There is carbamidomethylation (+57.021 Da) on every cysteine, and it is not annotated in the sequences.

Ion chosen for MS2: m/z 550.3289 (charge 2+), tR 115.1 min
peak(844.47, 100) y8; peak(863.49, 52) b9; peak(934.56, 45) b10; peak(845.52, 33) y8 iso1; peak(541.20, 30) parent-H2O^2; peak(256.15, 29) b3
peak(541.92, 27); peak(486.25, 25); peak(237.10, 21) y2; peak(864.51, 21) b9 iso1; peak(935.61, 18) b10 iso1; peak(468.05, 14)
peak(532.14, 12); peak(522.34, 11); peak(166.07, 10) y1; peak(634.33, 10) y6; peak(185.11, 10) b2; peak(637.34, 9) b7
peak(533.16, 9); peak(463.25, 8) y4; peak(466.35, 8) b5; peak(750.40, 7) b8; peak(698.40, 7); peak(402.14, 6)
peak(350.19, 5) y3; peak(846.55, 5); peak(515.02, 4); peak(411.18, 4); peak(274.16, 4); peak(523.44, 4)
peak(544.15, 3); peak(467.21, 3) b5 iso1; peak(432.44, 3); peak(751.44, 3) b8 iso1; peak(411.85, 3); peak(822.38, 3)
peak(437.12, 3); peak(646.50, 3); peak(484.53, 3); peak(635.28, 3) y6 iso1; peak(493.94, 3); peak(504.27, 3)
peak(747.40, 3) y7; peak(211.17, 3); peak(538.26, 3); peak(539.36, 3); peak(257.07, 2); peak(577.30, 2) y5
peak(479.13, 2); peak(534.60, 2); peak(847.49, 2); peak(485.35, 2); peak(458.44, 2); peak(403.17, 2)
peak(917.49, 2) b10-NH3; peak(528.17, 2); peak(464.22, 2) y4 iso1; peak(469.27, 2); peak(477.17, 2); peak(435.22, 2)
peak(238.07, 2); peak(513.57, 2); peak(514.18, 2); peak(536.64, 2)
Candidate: ALAPLGNLIAF 99%
Error: -0.4 ppm
Protein: dTDP-4-dehydrorhamnose reductase (rfbD, P37760)
Protein positions: 19-29
Protein's organism: Escherichia coli
Measured neutral mass: 1098.643 Da
Peptide ends: one end was not made by the enzyme

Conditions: Species: Escherichia coli. Experimental condition: method: C18 nanoLC, Orbitrap Fusion Lumos, positive mode, DDA CID. Proteins were cut into peptides with trypsin. Fragmentation: CID. Fragment m/z values are accurate only to about 0.5.